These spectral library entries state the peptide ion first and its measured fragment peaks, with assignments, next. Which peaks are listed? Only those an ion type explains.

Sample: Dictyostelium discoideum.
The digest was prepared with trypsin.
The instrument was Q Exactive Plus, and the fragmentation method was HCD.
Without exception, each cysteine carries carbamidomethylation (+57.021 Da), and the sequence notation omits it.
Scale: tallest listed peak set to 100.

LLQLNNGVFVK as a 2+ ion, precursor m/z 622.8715
129.10 35 y1-18
130.09 25 y1-17
147.11 53 y1
199.18 100 a2
214.15 8 LQ-28 internal
227.18 39 b2
228.13 7 LN internal
242.15 19 LQ internal
246.18 18 y2
286.11 7 NNG internal
304.17 6 GVF internal
355.24 49 b3
393.25 52 y3
509.79 60 y9^2+
549.34 8 y5
566.33 20 y10^2+
663.38 14 y6
760.40 7 y7-17
777.42 48 y7
890.51 59 y8
1001.54 21 y9-17
1018.57 51 y9
Posterior probability: 99%

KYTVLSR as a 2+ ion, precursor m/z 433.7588
136.08 72 immonium Y
158.09 21 y1-17
173.13 7 TV-28 internal
175.12 33 y1
201.12 21 TV internal
237.12 4 YT-28 internal
245.12 10 y2-17
247.11 7 YT-18 internal
262.15 5 y2
265.12 4 YT internal
275.14 5 b2-17
292.16 8 b2
358.21 4 y3-17
375.24 5 y3
424.76 13 prec-18^2+
425.25 25 prec-17^2+
474.31 15 y4
575.35 100 y5
720.41 7 y6-18
738.41 82 y6
Posterior probability: 99%